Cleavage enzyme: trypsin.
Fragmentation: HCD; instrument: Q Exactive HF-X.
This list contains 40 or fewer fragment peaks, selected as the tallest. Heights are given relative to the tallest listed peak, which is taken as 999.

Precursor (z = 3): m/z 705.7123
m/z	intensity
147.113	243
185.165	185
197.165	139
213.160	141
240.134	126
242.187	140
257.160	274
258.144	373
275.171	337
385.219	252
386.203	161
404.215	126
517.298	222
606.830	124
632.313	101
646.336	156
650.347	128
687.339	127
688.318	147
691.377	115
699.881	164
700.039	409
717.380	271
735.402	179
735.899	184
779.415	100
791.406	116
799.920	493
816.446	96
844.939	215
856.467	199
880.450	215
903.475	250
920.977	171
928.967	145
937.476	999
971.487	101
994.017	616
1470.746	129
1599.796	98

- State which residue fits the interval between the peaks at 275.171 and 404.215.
  Gap: 129.044 | Match: glutamate (E) | Residue mass: 129.043

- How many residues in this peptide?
  Peptide length = 18 residues.

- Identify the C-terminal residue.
  K, lysine.

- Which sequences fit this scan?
  KLNAMERQLQSVAELEQK (confidence 0.99)

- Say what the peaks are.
  147.113 y1 | 242.187 b2 | 257.160 y2-H2O | 258.144 y2-NH3 | 275.171 y2 | 386.203 y3-H2O | 404.215 y3 | 517.298 y4 | 606.830 b10++ | 646.336 y5 | 650.347 b11++ | 699.881 b12++ | 700.039 precursor-NH3+++ | 717.380 y6 | 735.402 b13++ | 735.899 b13++ iso1 | 779.415 y13++ | 791.406 b14-NH3++ | 799.920 b14++ | 816.446 y7 | 844.939 y14++ | 856.467 b15++ | 880.450 y15++ | 903.475 y8 | 920.977 b16++ | 928.967 y16-NH3++ | 937.476 y16++ | 994.017 y17++